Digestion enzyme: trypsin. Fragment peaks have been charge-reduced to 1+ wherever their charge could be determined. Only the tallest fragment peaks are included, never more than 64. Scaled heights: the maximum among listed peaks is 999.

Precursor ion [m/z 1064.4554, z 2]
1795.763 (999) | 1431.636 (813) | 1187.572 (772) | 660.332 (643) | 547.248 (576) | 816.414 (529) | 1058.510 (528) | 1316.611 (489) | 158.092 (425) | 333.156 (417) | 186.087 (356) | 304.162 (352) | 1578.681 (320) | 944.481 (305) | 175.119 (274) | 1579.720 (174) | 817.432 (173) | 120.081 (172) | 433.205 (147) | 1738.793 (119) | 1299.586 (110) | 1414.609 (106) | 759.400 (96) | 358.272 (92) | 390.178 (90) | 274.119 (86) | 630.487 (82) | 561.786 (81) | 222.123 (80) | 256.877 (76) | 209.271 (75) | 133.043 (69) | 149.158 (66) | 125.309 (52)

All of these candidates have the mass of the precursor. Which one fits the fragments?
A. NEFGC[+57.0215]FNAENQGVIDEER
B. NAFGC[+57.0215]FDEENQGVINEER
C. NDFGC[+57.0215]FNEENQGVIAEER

Candidate B, NAFGC[+57.0215]FDEENQGVINEER. b and y ions with a match: 3 for A, 15 for B and 3 for C.

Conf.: 0.99
Peaks accounted for:
imm. F: 120.081
imm. C(cam): 133.043
a(2): 158.092
y(1): 175.119
b(2): 186.087
y(2): 304.162
b(3): 333.156
b(4): 390.178
y(3): 433.205
y(4): 547.248
y(5): 660.332
y(6): 759.400
y(7): 816.414
y(8): 944.481
y(10): 1187.572
y(11)-NH3: 1299.586
y(11): 1316.611
y(12)-NH3: 1414.609
y(12): 1431.636
y(15): 1795.763